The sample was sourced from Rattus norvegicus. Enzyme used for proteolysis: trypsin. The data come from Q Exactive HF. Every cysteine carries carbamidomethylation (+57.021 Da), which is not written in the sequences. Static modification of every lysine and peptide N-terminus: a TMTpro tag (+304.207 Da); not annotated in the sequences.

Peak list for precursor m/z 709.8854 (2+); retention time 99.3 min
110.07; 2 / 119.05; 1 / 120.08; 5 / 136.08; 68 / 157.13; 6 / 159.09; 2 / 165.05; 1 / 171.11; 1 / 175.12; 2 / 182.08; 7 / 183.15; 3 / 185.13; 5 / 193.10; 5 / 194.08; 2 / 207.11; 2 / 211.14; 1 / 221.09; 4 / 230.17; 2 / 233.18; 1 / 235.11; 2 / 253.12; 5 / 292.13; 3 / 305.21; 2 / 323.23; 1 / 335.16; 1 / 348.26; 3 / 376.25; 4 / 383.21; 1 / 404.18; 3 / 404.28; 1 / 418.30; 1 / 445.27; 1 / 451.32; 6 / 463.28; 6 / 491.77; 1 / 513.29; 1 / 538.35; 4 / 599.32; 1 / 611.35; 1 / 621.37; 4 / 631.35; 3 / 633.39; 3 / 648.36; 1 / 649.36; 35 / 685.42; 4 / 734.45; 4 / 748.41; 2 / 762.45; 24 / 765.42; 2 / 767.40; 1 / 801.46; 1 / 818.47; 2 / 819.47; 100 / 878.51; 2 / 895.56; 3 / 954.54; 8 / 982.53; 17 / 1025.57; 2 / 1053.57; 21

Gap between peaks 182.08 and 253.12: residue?
The separation is 71.04, consistent with alanine (A) at residue mass 71.04.

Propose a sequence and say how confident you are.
{"ASWIGYAIAY": 0.99}

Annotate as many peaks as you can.
182.08: y1
253.12: y2
376.25: b1
463.28: b2
649.36: b3
762.45: b4
819.47: b5
982.53: b6
1053.57: b7
235.11: y2-H2O
445.27: b2-H2O
631.35: b3-H2O
801.46: b5-H2O
348.26: a1
621.37: a3
734.45: a4
954.54: a6
1025.57: a7
157.13: internal AI-CO
171.11: internal IG
185.13: internal AI
193.10: internal GY-CO
221.09: internal GY
292.13: internal GYA
136.08: imm(Y)
159.09: imm(W)
305.21: cleaved tag

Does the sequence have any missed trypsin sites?
Count: 0.

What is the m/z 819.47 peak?
m/z 819.47, ion b5, the first 5 residues (ASWIG), charge 1+.